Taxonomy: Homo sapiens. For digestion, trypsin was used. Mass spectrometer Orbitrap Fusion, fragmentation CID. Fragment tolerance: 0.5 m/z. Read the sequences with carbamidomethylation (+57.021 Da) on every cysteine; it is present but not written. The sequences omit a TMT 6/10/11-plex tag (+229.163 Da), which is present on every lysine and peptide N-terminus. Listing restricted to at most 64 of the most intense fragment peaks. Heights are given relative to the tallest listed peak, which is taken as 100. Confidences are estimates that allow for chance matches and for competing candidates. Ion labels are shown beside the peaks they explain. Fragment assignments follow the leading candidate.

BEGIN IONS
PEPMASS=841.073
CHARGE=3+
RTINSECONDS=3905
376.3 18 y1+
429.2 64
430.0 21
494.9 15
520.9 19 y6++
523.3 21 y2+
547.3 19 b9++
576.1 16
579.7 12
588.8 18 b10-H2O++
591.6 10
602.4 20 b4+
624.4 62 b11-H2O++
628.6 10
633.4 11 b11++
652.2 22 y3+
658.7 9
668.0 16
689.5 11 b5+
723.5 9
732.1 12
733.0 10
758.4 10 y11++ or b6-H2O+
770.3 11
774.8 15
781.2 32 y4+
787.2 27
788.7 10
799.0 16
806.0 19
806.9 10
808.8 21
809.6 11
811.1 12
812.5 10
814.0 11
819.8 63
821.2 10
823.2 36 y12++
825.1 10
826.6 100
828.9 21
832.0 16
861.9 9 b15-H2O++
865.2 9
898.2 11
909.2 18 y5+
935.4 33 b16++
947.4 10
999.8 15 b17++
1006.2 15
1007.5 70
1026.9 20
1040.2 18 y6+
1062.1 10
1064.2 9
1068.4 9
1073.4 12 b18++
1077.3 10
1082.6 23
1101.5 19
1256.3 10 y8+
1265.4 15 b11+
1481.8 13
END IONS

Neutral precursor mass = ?
Using (m/z − 1.00728) × 3, the mass is 2520.197 Da.

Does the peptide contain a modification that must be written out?
Yes. Reportable: oxidation on M18.

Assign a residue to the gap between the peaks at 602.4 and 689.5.
The peaks are 87.1 apart, matching serine (S) with residue mass 87.0.

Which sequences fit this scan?
SATLSSTESTASEMQEEM(+15.99)K
Est. probability: 0.99
Could also be: n/a